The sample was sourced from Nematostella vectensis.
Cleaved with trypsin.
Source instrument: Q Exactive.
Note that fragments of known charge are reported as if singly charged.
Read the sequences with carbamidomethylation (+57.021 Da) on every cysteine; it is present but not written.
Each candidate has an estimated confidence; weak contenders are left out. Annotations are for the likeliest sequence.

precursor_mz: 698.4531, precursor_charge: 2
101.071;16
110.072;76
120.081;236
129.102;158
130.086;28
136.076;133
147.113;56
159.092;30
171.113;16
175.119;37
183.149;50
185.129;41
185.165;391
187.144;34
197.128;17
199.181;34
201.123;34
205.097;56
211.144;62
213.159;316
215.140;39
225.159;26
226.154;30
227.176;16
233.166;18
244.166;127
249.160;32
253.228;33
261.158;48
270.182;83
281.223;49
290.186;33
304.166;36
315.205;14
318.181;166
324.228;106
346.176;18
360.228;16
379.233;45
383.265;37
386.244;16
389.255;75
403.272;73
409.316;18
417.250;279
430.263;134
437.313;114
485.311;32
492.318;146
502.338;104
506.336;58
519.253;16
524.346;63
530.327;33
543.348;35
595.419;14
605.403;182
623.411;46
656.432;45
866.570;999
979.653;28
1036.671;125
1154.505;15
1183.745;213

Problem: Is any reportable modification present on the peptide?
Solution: Nope.

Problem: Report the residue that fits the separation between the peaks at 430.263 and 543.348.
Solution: Here the gap is 113.085, a match for leucine or isoleucine (L/I) with its residue mass of 113.084.

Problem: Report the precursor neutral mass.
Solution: From (m/z − 1.00728) × 2 we get 1394.892 Da.

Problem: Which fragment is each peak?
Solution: imm F at 120.081 | y1-18 at 129.102 | y1-17 at 130.086 | y1 at 147.113 | int GI at 171.113 | int IP-28 at 183.149 | a2 at 185.165 | int VP at 197.128 | int LL-28 at 199.181 | int IS at 201.123 | int FG at 205.097 | int IP at 211.144 | b2 at 213.159 | y2-18 at 226.154 | int LL at 227.176 | int LF-28 at 233.166 | y2 at 244.166 | int LF at 261.158 | int LFG at 318.181 | int IPL at 324.228 | b3 at 360.228 | a4 at 389.255 | b4 at 417.250 | y4 at 430.263 | int IPLL at 437.313 | a5 at 502.338 | int PLLIS at 524.346 | b5 at 530.327 | y5 at 543.348 | int PLLISV at 623.411 | y6 at 656.432 | y8 at 866.570 | y9 at 979.653 | y10 at 1036.671 | y11 at 1183.745

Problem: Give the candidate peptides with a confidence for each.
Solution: VLFGIPLLISVPK [99%]

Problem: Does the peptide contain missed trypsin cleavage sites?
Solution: Zero missed sites.

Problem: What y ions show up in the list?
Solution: y1, y2, y4, y5, y6, y8, y9, y10 and y11.

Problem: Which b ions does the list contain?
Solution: b2, b3, b4 and b5.